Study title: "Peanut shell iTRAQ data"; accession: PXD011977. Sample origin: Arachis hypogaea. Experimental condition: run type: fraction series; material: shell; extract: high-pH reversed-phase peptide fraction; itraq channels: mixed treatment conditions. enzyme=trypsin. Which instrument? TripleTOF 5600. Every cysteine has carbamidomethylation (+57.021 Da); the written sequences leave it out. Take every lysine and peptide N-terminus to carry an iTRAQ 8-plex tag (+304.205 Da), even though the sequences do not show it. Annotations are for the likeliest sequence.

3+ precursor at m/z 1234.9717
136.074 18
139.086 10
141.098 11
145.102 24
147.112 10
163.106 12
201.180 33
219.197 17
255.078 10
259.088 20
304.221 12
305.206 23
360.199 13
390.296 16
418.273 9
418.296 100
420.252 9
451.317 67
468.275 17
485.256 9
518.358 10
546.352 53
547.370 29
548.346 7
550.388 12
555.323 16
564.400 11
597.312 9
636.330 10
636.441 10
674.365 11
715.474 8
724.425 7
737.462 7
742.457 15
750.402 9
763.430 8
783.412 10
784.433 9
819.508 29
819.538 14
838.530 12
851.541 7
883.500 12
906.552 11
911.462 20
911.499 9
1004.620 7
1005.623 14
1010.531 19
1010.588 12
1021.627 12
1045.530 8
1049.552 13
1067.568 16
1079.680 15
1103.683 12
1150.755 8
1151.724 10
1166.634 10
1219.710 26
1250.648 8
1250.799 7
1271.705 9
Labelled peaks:
136.07 immonium Y
451.32 y1+
468.28 b1+
550.39 y2+
783.41 b4+
819.54 y5+
911.46 b5+
1010.53 b6+
1049.55 b7-H2O+
1067.57 b7+
1166.63 b8+
1250.65 b9-NH3+
Top hit: YSVEQVGVTVEFYGGELNGVSYSDPATVK
Match probability: 90%
Theoretical neutral mass: 3701.8926 Da | Precursor mass error: +0.2 ppm | Explained intensity: 22% | Backbone bonds with an ion: 9 of 28 | Precursor neutral mass: 3701.893 Da | Order not fixed by the main ion series: S2-E4, T9-D24, P25-T27